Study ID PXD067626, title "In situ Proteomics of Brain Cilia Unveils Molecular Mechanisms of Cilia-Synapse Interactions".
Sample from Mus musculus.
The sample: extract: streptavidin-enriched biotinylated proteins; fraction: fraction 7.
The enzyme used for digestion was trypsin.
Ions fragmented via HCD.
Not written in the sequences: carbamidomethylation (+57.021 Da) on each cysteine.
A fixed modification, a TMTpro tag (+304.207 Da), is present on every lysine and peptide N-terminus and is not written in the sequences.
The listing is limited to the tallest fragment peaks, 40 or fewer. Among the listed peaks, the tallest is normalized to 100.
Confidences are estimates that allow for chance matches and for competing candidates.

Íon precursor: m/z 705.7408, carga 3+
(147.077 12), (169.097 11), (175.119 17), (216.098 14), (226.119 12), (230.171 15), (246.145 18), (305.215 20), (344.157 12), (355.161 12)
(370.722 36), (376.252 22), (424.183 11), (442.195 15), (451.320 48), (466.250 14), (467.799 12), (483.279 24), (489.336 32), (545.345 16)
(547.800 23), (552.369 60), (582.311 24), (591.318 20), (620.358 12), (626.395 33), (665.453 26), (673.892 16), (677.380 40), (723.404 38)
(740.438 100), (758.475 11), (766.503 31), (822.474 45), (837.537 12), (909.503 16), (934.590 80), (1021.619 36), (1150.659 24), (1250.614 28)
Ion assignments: 451.320 is y1 +K; 552.369 is y2 +T; 665.453 is y3 +L; 766.503 is y4 +T; 837.537 is y5 +A; 934.590 is y6 +P; 467.799 is y6^2; 1021.619 is y7 +S; 1150.659 is y8 +E; 376.252 is b1 +A; 489.336 is b2 +L; 626.395 is b3 +H; 740.438 is b4 +N; 370.722 is b4^2; 483.279 is b6^2 +PQ; 547.800 is b7^2 +E; 591.318 is b8^2 +S; 582.311 is b8-18^2; 169.097 is PA internal; 226.119 is PQ internal; 355.161 is PQE internal; 442.195 is PQES internal; 305.215 is cleaved tag
Shortlist: {"ALHNPQESPATLTK": "99%"}
Formula: C81[13C]14H157N21[15N]4O28; Matched intensity: 68%; Cleavages seen: 12 of 13; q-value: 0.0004; Protein: Reticulon-4 (Rtn4, Q99P72); Location: 322-335; Protein's organism: Mus musculus; Measured neutral mass: 2114.201 Da; Cleavage: one end was not made by the enzyme